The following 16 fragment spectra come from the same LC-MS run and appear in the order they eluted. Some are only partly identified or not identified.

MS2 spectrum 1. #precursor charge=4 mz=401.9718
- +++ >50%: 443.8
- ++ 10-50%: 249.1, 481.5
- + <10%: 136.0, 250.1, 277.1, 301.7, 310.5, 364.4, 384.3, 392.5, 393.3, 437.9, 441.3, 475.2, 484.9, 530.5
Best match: YIIRPNIDEESKK 0.65
Annotation: y11+++ 443.8 | b2 277.1 | a2 249.1 | y12+++ or y8++ 481.5

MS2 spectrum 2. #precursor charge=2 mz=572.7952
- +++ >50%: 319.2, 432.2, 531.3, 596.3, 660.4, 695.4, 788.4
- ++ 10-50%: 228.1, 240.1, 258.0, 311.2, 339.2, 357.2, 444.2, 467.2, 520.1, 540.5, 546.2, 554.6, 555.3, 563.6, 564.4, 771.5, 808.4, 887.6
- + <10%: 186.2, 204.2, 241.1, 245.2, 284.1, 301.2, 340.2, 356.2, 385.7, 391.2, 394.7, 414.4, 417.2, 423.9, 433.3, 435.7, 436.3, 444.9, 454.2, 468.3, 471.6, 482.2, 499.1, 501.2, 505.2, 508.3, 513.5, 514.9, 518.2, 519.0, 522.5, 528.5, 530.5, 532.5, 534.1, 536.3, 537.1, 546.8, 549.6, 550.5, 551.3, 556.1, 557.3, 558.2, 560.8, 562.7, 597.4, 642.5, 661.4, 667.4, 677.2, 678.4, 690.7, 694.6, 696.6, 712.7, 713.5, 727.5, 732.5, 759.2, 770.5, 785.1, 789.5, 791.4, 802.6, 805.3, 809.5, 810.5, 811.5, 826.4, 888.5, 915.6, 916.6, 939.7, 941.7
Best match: no confident match

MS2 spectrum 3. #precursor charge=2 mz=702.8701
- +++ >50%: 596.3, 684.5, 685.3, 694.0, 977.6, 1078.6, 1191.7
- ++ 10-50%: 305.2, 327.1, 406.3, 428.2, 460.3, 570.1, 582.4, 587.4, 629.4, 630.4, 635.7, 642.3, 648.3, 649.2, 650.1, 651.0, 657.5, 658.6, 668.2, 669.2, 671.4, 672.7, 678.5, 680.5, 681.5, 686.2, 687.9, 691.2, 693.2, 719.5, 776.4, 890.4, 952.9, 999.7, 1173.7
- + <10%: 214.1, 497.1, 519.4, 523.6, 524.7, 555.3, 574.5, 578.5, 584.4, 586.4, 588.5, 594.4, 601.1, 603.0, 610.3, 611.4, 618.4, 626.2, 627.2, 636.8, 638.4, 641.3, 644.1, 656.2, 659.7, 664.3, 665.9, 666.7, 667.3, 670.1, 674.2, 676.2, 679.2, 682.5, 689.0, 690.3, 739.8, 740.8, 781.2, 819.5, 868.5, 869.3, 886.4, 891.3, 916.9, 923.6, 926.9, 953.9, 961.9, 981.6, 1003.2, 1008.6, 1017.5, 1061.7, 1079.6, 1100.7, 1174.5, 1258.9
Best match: NVLTSNGAEITGTK 0.99
PTMs: none | Elemental formula: C58H101N17O23 | Precursor mass error: +0.0 ppm | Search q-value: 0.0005
Annotation: y3 305.2 | y4 406.3 | y5 519.4 | y6 648.3 | y7 719.5 | y8 776.4 | y9 890.4 | y10 977.6 | y11 1078.6 | y12 1191.7 | y12++ 596.3 | b2 214.1 | b3 327.1 | b4 428.2 | b6 629.4 | b9 886.4 | b10 999.7 | b11 1100.7 | y6-H2O 630.4 | y12-H2O 1173.7 | y12-H2O++ 587.4 | b6-H2O 611.4 | b9-H2O 868.5 | b9-NH3 869.3 | b10-H2O 981.6 | prec-H2O++ 694.0 | y9 isotope 891.3 | y11 isotope 1079.6 | y12-H2O isotope 1174.5

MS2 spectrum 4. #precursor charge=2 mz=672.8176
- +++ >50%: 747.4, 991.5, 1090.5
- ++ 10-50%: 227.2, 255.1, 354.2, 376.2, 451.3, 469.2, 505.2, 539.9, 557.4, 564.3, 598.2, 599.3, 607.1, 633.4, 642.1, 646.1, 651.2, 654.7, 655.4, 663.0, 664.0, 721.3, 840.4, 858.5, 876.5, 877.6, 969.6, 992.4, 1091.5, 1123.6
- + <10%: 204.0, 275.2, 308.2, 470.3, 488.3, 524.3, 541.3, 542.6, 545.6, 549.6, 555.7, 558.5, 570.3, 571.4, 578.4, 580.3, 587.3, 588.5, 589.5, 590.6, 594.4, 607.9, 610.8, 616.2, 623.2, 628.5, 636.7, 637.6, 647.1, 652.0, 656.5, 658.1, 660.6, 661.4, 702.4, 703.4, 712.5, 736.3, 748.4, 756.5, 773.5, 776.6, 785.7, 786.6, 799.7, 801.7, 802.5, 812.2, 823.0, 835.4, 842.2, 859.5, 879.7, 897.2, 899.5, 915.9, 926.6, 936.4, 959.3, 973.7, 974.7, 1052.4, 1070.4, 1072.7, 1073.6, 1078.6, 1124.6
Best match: (+26)-IDVDENQETAGK 0.80
Annotation: y3 275.2 | y4 376.2 | y5 505.2 | y6 633.4 | y7 747.4 | y8 876.5 | y9 991.5 | y10 1090.5 | b2 255.1 | b3 354.2 | b4 469.2 | b5 598.2 | b7 840.4 | b8 969.6 | b9 1070.4 | b4-H2O 451.3 | b5-H2O 580.3 | b9-H2O 1052.4 | b10-H2O 1123.6 | a2 227.2 | a5 570.3 | prec-H2O++ 664.0 | b4 isotope 470.3 | b5 isotope 599.3 | y7 isotope 748.4 | y8 isotope 877.6 | y9 isotope 992.4 | y10 isotope 1091.5

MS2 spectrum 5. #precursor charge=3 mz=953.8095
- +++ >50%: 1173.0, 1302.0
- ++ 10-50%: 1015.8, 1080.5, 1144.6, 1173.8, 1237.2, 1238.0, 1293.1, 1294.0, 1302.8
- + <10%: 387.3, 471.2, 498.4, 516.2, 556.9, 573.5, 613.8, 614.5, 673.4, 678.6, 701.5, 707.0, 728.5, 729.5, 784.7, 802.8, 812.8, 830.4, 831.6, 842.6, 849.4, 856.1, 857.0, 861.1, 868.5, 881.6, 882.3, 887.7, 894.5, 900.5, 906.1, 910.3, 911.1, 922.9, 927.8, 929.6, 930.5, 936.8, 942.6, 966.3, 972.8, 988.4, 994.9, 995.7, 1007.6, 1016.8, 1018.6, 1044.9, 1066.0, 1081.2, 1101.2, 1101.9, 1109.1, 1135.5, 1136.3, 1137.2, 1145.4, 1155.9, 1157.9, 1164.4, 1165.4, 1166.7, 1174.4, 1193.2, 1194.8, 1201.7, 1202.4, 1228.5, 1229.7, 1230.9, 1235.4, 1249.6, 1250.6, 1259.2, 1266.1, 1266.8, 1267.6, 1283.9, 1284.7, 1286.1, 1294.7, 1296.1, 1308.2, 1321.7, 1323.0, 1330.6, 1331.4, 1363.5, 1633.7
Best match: (cam)-SLEEGQEVSFEIVEGNRGPQASNVVK 0.70
Annotation: y15++ 784.7 | y19++ 1015.8 | y20++ 1080.5 | y22++ 1173.0 | y23++ 1237.2 | y24++ 1302.0 | b3 387.3 | b4 516.2 | b6 701.5 | b7 830.4 | b8 929.6 | y24-NH3++ or y24-H2O++ 1293.1

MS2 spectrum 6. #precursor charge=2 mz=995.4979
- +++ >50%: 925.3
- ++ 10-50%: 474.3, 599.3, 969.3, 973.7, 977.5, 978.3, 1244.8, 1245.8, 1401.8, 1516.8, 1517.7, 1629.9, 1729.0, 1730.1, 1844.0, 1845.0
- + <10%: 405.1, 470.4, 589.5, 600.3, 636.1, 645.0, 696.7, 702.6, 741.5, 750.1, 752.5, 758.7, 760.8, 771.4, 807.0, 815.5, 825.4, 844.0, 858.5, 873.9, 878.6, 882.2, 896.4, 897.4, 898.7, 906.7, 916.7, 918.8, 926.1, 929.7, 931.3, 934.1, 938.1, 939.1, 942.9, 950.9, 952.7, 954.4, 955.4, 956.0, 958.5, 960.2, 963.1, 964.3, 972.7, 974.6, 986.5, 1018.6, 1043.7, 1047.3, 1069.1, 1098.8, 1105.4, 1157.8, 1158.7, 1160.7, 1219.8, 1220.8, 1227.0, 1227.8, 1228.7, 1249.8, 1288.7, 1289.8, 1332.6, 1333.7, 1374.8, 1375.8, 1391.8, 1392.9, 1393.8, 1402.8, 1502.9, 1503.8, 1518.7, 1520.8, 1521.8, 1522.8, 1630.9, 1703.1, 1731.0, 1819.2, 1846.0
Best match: (+26)-DSLQEFSNANRLDLVDK 0.85
PTMs: an acetaldehyde adduct on the N-terminus | Precursor mass error: +0.5 ppm | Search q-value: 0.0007
Annotation: y4 474.3 | y5 589.5 | y6 702.6 | y7 858.5 | y8 972.7 | y9 1043.7 | y10 1157.8 | y11 1244.8 | y12 1391.8 | y13 1520.8 | y16++ 925.3 | b4 470.4 | b5 599.3 | b9 1018.6 | b11 1288.7 | b11++ 645.0 | b12 1401.8 | b13 1516.8 | b14 1629.9 | b15 1729.0 | b16 1844.0 | y11-NH3 1227.8 | y12-NH3 1374.8 | y13-H2O 1502.9 | b5 isotope 600.3 | y10 isotope 1158.7 | y11-NH3 isotope 1228.7 | b11 isotope 1289.8 | y12-NH3 isotope 1375.8 | y12 isotope 1392.9 | b12 isotope 1402.8 | b13 isotope 1517.7 | y13 isotope 1521.8 | b15 isotope 1730.1 | b16 isotope 1845.0

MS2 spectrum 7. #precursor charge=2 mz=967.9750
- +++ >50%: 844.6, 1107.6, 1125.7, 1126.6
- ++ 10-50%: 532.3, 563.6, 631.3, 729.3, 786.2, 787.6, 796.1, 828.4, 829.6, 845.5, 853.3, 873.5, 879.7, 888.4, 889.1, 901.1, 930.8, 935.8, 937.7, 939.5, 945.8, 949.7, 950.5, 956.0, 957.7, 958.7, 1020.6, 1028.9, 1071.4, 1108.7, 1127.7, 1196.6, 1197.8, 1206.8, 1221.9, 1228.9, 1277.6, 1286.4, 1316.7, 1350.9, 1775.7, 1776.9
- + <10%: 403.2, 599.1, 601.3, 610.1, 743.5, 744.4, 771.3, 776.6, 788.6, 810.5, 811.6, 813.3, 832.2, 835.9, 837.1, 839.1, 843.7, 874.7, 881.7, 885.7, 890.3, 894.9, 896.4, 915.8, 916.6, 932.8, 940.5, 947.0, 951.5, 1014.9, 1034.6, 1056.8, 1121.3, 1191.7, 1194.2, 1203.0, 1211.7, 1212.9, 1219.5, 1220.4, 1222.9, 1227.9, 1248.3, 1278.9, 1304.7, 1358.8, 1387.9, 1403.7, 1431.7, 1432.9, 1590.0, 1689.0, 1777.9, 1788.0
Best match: TLEEGQAVSFEIVE(cam)GNR 0.65
Annotation: y4 532.3 | y5 631.3 | y6 744.4 | y7 873.5 | y8 1020.6 | y9 1107.6 | y10 1206.8 | y11 1277.6 | b7 729.3 | b8 828.4 | b11 1191.7 | b12 1304.7 | b13 1403.7 | b8-H2O 810.5 | a10 1034.6 | y7 isotope 874.7 | y9 isotope 1108.7

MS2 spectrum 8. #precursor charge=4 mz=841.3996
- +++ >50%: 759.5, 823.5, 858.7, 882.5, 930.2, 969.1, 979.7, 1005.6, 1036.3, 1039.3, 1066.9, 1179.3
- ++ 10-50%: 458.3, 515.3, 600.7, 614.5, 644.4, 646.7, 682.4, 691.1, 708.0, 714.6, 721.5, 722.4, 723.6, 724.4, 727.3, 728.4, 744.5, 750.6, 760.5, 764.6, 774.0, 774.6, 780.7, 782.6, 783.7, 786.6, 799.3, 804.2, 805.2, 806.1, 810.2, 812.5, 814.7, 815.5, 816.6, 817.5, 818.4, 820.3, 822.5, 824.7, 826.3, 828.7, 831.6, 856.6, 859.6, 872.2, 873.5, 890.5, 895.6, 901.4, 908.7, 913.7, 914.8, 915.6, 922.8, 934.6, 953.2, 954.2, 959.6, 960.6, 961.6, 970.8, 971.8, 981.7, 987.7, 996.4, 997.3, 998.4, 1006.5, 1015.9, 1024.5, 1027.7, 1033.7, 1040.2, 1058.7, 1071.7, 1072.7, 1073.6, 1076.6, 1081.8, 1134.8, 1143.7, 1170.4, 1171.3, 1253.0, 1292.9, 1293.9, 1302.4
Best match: SAIANAEHNYEMDANNLVISQ(deam)AFVDEGPTLK 0.25 / SAIANAEHNYEMDANN(deam)LVISQAFVDEGPTLK 0.20 / SAIANAEHNYEMDAN(deam)NLVISQAFVDEGPTLK 0.20 / SAIANAEHN(deam)YEMDANNLVISQAFVDEGPTLK 0.10
Annotation (first sequence): y4 458.3 | y5 515.3 | y6 644.4 | y7 759.5 | y9 1005.6 | y10 1076.6 | b11++ 600.7 | b15++ 816.6 | b16++ 873.5 | b17++ 930.2 | b18++ 979.7 | b19++ 1036.3 | b23++ 1253.0 | b24++ 1302.4 | y7 isotope 760.5 | y9 isotope 1006.5

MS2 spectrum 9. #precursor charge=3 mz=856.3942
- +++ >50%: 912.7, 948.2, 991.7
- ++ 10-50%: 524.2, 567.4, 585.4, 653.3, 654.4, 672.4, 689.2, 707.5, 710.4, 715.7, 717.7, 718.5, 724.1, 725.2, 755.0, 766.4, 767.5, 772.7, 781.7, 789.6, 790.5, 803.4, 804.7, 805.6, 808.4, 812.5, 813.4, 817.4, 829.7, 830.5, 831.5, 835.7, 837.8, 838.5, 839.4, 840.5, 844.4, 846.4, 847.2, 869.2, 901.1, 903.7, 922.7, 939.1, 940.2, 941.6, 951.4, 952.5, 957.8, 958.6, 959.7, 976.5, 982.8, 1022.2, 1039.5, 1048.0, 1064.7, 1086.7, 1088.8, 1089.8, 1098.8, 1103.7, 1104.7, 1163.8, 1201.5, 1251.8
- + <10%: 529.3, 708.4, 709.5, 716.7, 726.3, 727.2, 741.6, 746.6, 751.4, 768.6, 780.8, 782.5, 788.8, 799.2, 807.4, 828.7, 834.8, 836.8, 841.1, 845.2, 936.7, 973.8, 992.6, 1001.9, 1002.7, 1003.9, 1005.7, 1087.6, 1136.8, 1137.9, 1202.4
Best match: GAEITISASGADENDALN(deam)ALEETM(ox)K 0.55 / GAEITISASGADEN(deam)DALNALEETM(ox)K 0.35
Annotation (first sequence): y4 524.2 | y5 653.3 | y6 766.4 | y11 1251.8 | y15++ 841.1 | y16++ 869.2 | y17++ 912.7 | y18++ 948.2 | y19++ 991.7 | y21++ 1098.8 | b6 585.4 | b7 672.4 | b9 830.5 | b11 958.6 | b17++ 808.4 | b9 isotope 831.5

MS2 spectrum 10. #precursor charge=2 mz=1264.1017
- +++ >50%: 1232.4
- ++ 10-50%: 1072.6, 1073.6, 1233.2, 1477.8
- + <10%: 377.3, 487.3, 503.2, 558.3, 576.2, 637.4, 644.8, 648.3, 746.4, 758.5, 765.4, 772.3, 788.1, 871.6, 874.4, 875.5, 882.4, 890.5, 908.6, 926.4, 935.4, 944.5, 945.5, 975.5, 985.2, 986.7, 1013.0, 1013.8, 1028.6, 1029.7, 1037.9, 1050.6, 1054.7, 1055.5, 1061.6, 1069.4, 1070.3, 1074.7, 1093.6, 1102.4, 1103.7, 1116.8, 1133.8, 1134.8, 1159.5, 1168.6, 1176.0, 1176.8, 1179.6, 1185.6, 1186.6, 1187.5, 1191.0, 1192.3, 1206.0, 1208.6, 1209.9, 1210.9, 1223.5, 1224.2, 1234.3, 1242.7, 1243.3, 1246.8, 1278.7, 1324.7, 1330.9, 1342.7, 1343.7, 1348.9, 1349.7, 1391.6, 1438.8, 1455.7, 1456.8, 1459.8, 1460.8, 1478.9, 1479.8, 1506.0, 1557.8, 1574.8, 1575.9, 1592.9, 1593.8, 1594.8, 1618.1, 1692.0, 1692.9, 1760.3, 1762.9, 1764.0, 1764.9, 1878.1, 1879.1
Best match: IFELM(ox)DAVDEYIPTPERDTEK 0.99
PTMs: oxidation on M5 | Elemental formula: C111H171N25O40S | Precursor mass error: +2.1 ppm | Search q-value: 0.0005
Annotation: y5 648.3 | y7 874.4 | y9 1072.6 | y10 1185.6 | y11 1348.9 | y12 1477.8 | y13 1592.9 | y14 1692.0 | y15 1762.9 | b6 765.4 | b8 935.4 | b9 1050.6 | b10 1179.6 | b11 1342.7 | b12 1455.7 | y9-H2O 1054.7 | y7 isotope 875.5 | y9 isotope 1073.6 | y10 isotope 1186.6 | b11 isotope 1343.7 | y11 isotope 1349.7 | b12 isotope 1456.8 | y12 isotope 1478.9 | y13 isotope 1593.8 | y14 isotope 1692.9 | y15 isotope 1764.0

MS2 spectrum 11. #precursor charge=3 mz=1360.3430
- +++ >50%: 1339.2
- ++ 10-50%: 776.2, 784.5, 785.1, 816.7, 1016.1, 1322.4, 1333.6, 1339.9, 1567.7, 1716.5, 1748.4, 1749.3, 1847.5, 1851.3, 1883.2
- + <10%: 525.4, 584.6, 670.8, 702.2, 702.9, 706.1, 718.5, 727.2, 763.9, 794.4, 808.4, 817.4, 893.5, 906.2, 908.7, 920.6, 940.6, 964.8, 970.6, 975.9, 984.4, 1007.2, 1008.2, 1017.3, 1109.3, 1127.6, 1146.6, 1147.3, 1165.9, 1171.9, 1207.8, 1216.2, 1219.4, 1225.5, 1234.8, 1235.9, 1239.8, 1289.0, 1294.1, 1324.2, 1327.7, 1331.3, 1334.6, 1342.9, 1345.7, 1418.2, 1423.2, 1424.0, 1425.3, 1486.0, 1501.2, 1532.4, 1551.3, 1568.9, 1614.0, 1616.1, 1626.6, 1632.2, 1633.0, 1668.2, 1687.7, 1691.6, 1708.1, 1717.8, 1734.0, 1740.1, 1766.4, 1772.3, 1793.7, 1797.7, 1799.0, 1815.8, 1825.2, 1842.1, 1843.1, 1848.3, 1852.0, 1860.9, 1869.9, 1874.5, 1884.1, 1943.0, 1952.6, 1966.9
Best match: NTM(ox)TRRAVEQ(deam)AELN(deam)GLNDFLTGPNAIAFSTEDVVAPAK 0.25 / N(deam)TM(ox)TRRAVEQAELN(deam)GLNDFLTGPNAIAFSTEDVVAPAK 0.25 / NTM(ox)TRRAVEQAELN(deam)GLNDFLTGPN(deam)AIAFSTEDVVAPAK 0.10 / NTM(ox)TRRAVEQAELN(deam)GLN(deam)DFLTGPNAIAFSTEDVVAPAK 0.10
Annotation (first sequence): y12 1234.8 | y30++ 1567.7 | b6 776.2 | b14++ 816.7 | b22++ 1225.5 | b26++ 1423.2 | b32++ 1748.4 | b33++ 1797.7 | b34++ 1847.5 | b35++ 1883.2 | b37++ 1966.9 | y12 isotope 1235.9

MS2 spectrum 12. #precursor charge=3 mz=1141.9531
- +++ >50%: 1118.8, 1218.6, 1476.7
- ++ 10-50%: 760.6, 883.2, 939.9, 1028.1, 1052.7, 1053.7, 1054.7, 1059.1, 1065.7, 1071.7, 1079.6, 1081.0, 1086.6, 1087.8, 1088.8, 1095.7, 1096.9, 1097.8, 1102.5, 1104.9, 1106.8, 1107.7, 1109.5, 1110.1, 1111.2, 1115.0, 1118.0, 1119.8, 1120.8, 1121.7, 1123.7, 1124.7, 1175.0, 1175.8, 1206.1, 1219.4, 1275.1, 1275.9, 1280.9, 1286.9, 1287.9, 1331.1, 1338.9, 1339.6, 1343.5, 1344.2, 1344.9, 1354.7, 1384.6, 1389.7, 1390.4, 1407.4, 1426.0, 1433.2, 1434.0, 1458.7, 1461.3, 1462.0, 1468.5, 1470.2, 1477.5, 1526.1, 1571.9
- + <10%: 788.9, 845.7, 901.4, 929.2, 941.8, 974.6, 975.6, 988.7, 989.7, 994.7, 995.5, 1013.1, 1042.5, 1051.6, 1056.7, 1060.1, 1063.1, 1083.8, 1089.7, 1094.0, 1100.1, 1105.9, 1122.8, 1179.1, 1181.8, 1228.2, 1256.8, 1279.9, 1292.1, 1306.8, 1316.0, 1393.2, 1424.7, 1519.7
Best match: DLSGVSSTQ(deam)ISLPFITAGEAGPLHLELTLTRAK 0.40 / DLSGVSSTQISLPFITAGEAGPLHLELTLTRAK via the M+1 peak 0.05
Annotation (first sequence): y10 1181.8 | y14 1519.7 | y21++ 1118.0 | y23++ 1218.6 | y24++ 1275.1 | y26++ 1389.7 | y27++ 1433.2 | y28++ 1476.7 | b20++ 988.7 | b22++ 1065.7 | b22-H2O++ 1056.7

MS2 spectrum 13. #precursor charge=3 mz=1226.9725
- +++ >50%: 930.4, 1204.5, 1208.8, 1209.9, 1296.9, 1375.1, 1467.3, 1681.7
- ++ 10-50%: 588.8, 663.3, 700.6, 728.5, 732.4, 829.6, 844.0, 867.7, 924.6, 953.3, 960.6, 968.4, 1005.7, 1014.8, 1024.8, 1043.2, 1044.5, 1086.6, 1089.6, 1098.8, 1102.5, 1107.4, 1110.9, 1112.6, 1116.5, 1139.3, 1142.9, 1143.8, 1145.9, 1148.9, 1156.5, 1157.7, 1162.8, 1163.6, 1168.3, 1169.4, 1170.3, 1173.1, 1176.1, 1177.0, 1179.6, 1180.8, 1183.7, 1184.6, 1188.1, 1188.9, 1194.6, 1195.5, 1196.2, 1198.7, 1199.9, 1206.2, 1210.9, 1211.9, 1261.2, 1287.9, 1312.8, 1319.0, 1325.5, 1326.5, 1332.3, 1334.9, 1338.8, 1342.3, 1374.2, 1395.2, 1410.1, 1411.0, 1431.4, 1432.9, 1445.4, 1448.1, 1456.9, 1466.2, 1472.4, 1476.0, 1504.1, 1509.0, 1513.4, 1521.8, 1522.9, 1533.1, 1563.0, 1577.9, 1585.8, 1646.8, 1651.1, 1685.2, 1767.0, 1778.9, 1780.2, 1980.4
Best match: M(ox)LFFVDTANIDEIR(cit)EANELGILAGVTTNPSLVAK 0.55 / M(ox)LFFVDTANIDEIREAN(deam)ELGILAGVTTNPSLVAK 0.20
Annotation (first sequence): y7 728.5 | y8 829.6 | y9 930.4 | y11 1086.6 | y12 1157.7 | y23++ 1198.7 | y25++ 1312.8 | y29++ 1513.4 | y30++ 1563.0 | b20++ 1148.9 | b23++ 1296.9 | b24++ 1325.5 | b25++ 1375.1 | b27++ 1476.0 | b28++ 1533.1 | b31++ 1681.7 | b21-H2O++ 1196.2 | b27-H2O++ 1467.3

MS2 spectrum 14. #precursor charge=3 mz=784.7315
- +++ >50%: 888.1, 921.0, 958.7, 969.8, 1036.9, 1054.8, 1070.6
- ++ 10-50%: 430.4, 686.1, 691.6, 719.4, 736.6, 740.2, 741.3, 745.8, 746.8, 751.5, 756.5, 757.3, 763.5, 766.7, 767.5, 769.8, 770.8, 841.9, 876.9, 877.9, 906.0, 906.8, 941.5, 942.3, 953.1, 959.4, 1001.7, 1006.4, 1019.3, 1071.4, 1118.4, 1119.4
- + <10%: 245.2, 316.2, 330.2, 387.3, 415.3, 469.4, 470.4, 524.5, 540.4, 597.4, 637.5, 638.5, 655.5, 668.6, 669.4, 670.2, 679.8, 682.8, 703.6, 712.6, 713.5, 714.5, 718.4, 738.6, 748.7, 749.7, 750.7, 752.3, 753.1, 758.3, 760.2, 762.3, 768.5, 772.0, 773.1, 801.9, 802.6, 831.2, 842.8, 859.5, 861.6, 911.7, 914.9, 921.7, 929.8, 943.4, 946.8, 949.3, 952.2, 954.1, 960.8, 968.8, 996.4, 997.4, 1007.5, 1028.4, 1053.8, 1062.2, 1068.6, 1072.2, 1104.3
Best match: (+26)-FAAVGEGTNDTRLEDIISRYV 0.85
PTMs: an acetaldehyde adduct on the N-terminus | Precursor mass error: -1.3 ppm | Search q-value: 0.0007
Annotation: y4 524.5 | y5 637.5 | y11++ 682.8 | y12++ 740.2 | y15++ 876.9 | y17++ 969.8 | y18++ 1019.3 | y19++ 1054.8 | b2 245.2 | b3 316.2 | b4 415.3 | b15++ 801.9 | b17++ 914.9 | b18++ 958.7 | b19++ 1036.9 | b19+++ 691.6 | b20++ 1118.4 | b20+++ 745.8 | b17-H2O++ 906.0 | b13++ or y18+++ 679.8

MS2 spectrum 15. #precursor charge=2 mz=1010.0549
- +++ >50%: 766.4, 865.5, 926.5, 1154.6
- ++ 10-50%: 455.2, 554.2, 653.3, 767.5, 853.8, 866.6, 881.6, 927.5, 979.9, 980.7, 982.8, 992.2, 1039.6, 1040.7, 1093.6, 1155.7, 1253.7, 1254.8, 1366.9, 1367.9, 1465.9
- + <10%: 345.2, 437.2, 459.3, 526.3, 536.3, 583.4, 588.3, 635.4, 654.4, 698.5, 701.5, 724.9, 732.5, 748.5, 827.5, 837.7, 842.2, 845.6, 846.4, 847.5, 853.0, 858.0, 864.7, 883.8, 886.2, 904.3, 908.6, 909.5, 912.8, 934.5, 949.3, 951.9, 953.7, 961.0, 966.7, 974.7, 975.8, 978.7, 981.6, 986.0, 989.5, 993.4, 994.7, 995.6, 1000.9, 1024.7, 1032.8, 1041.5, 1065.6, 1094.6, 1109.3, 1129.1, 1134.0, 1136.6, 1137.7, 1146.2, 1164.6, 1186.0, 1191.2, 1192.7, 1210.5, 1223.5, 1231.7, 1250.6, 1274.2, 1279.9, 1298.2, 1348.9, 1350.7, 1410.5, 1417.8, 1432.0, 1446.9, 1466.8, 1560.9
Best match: (+26)-ELADVVLVDIPQLENPTK 0.90
PTMs: an acetaldehyde adduct on the N-terminus | Precursor mass error: +0.8 ppm | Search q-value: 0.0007
Annotation: y3 345.2 | y4 459.3 | y5 588.3 | y6 701.5 | y8 926.5 | y9 1039.6 | y10 1154.6 | y11 1253.7 | y12 1366.9 | y13 1465.9 | b4 455.2 | b5 554.2 | b6 653.3 | b7 766.4 | b8 865.5 | b9 980.7 | b10 1093.6 | b14 1560.9 | y10-H2O 1136.6 | b4-H2O 437.2 | b5-H2O 536.3 | b6-H2O 635.4 | b7-H2O 748.5 | b8-H2O 847.5 | a5 526.3 | a10 1065.6 | b6 isotope 654.4 | b7 isotope 767.5 | b8 isotope 866.6 | y8 isotope 927.5 | b9 isotope 981.6 | y9 isotope 1040.7 | b10 isotope 1094.6 | y10-H2O isotope 1137.7 | y10 isotope 1155.7 | y11 isotope 1254.8 | y12 isotope 1367.9 | y13 isotope 1466.8

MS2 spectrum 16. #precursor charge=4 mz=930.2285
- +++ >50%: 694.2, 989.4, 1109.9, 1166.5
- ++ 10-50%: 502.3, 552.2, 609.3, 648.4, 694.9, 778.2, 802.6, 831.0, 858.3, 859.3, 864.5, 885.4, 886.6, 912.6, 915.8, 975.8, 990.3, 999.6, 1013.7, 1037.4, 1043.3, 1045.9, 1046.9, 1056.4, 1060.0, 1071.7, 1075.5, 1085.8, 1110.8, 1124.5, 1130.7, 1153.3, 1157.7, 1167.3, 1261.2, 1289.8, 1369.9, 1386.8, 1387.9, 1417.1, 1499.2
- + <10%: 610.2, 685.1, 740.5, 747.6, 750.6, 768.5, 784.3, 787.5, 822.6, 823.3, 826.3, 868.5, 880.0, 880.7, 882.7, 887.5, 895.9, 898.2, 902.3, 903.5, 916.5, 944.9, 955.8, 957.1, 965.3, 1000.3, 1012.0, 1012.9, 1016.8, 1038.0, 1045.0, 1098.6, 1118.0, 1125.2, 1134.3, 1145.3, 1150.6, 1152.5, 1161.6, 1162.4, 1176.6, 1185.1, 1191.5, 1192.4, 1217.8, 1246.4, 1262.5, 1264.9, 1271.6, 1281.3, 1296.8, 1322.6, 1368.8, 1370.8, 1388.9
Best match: LGANAILGVSM(ox)AC(cam)AR(cit)AAADFLQIPLYQYLGGFNSK 0.45 / LGAN(deam)AILGVSM(ox)AC(cam)ARAAADFLQIPLYQYLGGFNSK 0.35
Annotation (first sequence): y5 552.2 | y6 609.3 | y8 885.4 | y9 1013.7 | y10 1176.6 | y11 1289.8 | y12 1386.8 | y12++ 694.2 | y13++ 750.6 | b16++ 787.5 | b17++ 823.3 | b20++ 989.4 | b21++ 1045.9 | b22++ 1109.9 | b23++ 1166.5 | b27++ 1417.1 | b28++ 1499.2 | y12-H2O 1368.8 | b23-H2O++ 1157.7 | y8-NH3 or a10 868.5 | b25++ or y11-H2O 1271.6 | y6 isotope 610.2

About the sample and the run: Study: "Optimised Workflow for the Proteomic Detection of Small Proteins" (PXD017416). The biological source of the sample is Bacillus subtilis subsp. subtilis str. 168. Experimental condition: strain: 168 trp+; material: cells (intracellular proteins); extract: Lys-C digest; method: LTQ Orbitrap Elite, CID. Spectra were acquired by CID fragmentation. MS2 resolution: low (0.5 m/z tolerance).